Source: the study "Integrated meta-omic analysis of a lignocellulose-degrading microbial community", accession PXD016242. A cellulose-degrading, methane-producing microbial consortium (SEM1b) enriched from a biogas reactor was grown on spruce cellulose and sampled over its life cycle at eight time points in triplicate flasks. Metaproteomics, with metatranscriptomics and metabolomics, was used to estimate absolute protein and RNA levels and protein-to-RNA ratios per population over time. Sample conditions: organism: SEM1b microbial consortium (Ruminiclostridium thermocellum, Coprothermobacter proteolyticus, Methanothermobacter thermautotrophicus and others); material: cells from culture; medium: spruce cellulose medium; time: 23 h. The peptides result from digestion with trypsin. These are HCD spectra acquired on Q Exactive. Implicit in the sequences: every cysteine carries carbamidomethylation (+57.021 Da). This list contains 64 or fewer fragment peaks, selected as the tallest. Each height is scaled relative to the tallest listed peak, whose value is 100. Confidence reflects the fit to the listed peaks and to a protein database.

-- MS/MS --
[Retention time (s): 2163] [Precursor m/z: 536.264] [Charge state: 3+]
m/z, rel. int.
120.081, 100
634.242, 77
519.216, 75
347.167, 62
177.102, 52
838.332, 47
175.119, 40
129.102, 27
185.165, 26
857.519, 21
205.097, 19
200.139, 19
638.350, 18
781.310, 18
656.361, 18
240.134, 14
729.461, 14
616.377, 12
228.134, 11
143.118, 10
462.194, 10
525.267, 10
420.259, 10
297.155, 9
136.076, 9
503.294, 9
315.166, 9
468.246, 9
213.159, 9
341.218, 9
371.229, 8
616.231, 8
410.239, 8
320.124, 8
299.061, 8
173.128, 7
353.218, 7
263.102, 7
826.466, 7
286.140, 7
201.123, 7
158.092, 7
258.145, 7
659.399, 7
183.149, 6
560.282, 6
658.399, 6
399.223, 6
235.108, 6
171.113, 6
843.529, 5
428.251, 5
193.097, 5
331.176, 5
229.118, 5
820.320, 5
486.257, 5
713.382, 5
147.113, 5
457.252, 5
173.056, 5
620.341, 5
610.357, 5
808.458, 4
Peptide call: EKLDLGIGFDGDGDR (almost certain)
Molecular formula: C68H107N19O26 | Theoretical neutral mass: 1605.7635 Da | Backbone bonds with an ion: 11 of 14 | Neutral mass: 1605.770 Da | Order taken from the database: E1-K2, L5-G6, G13-D14
Ion assignments:
* 175.119 = y(1)
* 347.167 = y(3)
* 462.194 = y(4)
* 519.216 = y(5)
* 634.242 = y(6)
* 781.310 = y(7)
* 838.332 = y(8)
* 258.145 = b(2)
* 371.229 = b(3)
* 486.257 = b(4)
* 656.361 = b(6)
* 826.466 = b(8)
* 158.092 = y(1)-17
* 616.231 = y(6)-18
* 820.320 = y(8)-18
* 240.134 = b(2)-18
* 353.218 = b(3)-18
* 468.246 = b(4)-18
* 638.350 = b(6)-18
* 808.458 = b(8)-18
* 143.118 = int(LG-28)
* 171.113 = int(LG)
* 173.056 = int(DG)
* 177.102 = int(GF-28)
* 201.123 = int(LD-28)
* 205.097 = int(GF)
* 228.134 = int(GIG)
* 229.118 = int(LD)
* 235.108 = int(FD-28)
* 263.102 = int(FD)
* 286.140 = int(DLG)
* 320.124 = int(GFD)
* 341.218 = int(LGIG)
* 399.223 = int(LDLG)
* 120.081 = Imm-F